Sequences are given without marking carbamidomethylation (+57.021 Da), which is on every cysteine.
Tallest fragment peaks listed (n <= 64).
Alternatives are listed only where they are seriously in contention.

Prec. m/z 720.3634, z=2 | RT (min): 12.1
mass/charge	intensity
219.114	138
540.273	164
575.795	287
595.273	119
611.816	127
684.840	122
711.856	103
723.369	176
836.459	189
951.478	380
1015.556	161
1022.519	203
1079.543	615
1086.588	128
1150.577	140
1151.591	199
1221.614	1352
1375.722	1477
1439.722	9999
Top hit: AFAAGADIKEM(+15.99)ATK
How sure: 0.99
PTMs: oxidation on M11
Elemental formula: C62H102N16O21S
Precursor error: -0.3 ppm
Explained intensity: 87%
Bond coverage: 9 of 13
Precursor neutral mass: 1438.712 Da
Order not shown by the fragments: E10-K14
Peak identities:
p: 1439.72
y12: 1221.61
y10: 1079.54
y8: 951.48
y11++: 575.80
y9: 1022.52
y7: 836.46
y6: 723.37
y10++: 540.27
y11: 1150.58
b2: 219.11
y13++: 684.84
y5: 595.27
p-NH3++: 711.86

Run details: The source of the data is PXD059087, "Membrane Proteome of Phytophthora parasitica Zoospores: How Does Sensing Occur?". The specimen is from Phytophthora nicotianae. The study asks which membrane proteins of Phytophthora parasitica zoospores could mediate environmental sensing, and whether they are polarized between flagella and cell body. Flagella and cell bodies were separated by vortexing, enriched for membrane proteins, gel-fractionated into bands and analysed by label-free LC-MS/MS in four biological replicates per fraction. Experimental condition: material: zoospore flagella membrane fraction; time: zoospore stage; medium: V8 liquid medium, then 2% water agar for 7 days, zoospores released in water; extract: membrane-enriched (Mem-PER), SDS-PAGE gel band in-gel tryptic digest. The protease used was trypsin. Which instrument? timsTOF Pro.